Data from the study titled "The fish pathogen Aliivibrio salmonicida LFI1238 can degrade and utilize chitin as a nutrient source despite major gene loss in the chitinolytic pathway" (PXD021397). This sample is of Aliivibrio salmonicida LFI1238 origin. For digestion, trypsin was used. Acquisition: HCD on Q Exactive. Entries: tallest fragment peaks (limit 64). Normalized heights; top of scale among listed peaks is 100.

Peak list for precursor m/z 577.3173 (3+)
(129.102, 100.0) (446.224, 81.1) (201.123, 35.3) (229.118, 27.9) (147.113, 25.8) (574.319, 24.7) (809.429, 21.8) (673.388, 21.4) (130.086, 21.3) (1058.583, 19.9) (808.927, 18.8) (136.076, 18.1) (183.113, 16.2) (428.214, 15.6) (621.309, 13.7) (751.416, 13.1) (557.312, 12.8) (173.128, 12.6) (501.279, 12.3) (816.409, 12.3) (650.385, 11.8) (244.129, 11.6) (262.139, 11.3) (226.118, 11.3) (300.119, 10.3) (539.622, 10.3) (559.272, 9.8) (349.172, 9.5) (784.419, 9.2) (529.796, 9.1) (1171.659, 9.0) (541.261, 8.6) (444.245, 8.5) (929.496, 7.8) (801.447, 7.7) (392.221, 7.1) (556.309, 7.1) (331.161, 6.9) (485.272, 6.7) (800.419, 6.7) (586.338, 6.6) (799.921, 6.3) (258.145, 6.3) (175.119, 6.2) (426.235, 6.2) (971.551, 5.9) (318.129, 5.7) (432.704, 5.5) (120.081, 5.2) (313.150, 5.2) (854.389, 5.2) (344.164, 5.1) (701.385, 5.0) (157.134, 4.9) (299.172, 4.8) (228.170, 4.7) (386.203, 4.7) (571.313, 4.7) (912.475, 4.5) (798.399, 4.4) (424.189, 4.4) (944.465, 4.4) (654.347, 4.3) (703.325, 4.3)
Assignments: 147.113 y1 +K; 262.139 y2 +D; 349.172 y3 +S; 446.224 y4 +P; 574.319 y5 +K; 673.388 y6 +V; 801.447 y7 +Q; 971.551 y9 +GL; 1058.583 y10 +S; 529.796 y10²⁺; 1171.659 y11 +L; 586.338 y11²⁺; 650.385 y12²⁺ +K; 751.416 y14²⁺ +SD; 501.279 y14³⁺; 808.927 y15²⁺ +D; 539.622 y15³⁺; 229.118 b2 +ID; 559.272 b5 +SDK; 816.409 b8 +LSG; 929.496 b9 +L; 129.102 y1-H2O; 130.086 y1-NH3; 244.129 y2-H2O; 331.161 y3-H2O; 428.214 y4-H2O; 556.309 y5-H2O; 784.419 y7-NH3; 392.221 y7-H2O²⁺; 799.921 y15-H2O²⁺; 800.419 y15-NH3²⁺; 541.261 b5-H2O; 654.347 b6-H2O; 798.399 b8-H2O; 912.475 b9-NH3; 201.123 a2; 571.313 parent-H2O³⁺; 228.170 VK internal; 258.145 LSG internal; 299.172 GLQ internal; 300.119 PSD internal; 386.203 SGLQ internal; 444.245 SDKL internal; 809.429 y15²⁺ M+1
Likeliest peptide: IDSDKLSGLQVKPSDK, 0.99
Chemical formula: C74H128N20O27
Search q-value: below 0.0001
From protein: Exported protein (VSAL_II0288, B6EQR4)
Residues: 85-100
Order not shown by the fragments: S3-D4